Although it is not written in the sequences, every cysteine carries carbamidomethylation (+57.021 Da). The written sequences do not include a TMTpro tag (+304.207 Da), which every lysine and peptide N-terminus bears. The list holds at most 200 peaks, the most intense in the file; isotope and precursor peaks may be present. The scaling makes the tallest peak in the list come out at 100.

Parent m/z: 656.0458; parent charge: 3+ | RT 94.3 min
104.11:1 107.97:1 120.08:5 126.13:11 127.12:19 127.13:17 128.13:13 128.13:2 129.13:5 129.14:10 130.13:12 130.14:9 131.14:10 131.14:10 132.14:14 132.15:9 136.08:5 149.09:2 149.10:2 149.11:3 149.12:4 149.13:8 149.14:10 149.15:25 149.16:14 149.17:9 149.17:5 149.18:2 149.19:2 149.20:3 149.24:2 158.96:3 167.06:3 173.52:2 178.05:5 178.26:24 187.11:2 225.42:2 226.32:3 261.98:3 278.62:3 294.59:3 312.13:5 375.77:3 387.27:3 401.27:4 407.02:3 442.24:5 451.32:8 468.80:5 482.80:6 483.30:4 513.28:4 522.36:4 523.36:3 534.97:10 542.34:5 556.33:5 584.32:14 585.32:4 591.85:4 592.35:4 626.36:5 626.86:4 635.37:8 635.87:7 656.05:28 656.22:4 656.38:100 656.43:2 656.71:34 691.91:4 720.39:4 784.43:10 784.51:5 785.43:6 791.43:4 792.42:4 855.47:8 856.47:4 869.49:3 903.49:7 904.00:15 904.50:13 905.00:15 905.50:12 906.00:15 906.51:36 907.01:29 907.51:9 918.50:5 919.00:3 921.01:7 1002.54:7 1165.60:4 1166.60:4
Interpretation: RVIQYFASIAAIGD(-h2o)R (prob. 0.85); anything else (prob. 0.15)
Modifications: dehydration on D14 | Elemental formula: C84[13C]7H145N23[15N]2O23 | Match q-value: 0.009 | From protein: Myosin-6 (Myh6, Q02566) | Position in protein: 190-204 | Organism: Mus musculus | Order not shown by the fragments: R1-Q4, I12-R15
Fragment matches: y4 at 442.24, y5 at 513.28, y6 at 584.32, y8 at 784.43, y9 at 855.47, y10 at 1002.54, y11 at 1165.60, b4^2 at 401.27, b5^2 at 482.80, b6^2 at 556.33, b7^2 at 591.85, b8^2 at 635.37, b9^2 at 691.91, y3-NH3 at 312.13, b4-NH3 at 784.51, b8-H2O^2 at 626.36, p^3 at 656.05, imm. F at 120.08, imm. Y at 136.08, reporter ion at 126.13, reporter ion at 127.12, reporter ion at 127.13, reporter ion at 128.13, reporter ion at 128.13, reporter ion at 129.13, reporter ion at 129.14, reporter ion at 130.13, reporter ion at 130.14, reporter ion at 131.14, reporter ion at 131.14, reporter ion at 132.14, reporter ion at 132.15, b5^2 iso1 at 483.30, y6 iso1 at 585.32, b7^2 iso1 at 592.35, b8-H2O^2 iso1 at 626.86, b8^2 iso1 at 635.87, y8 iso1 at 785.43, y9 iso1 at 856.47, y11 iso1 at 1166.60

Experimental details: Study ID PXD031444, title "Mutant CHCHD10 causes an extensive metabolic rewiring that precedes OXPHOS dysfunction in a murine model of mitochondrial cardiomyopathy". The material is from Mus musculus. Sample conditions: material: heart. Digestion: trypsin. Precursors were fragmented using HCD; instrument: Orbitrap Fusion Lumos.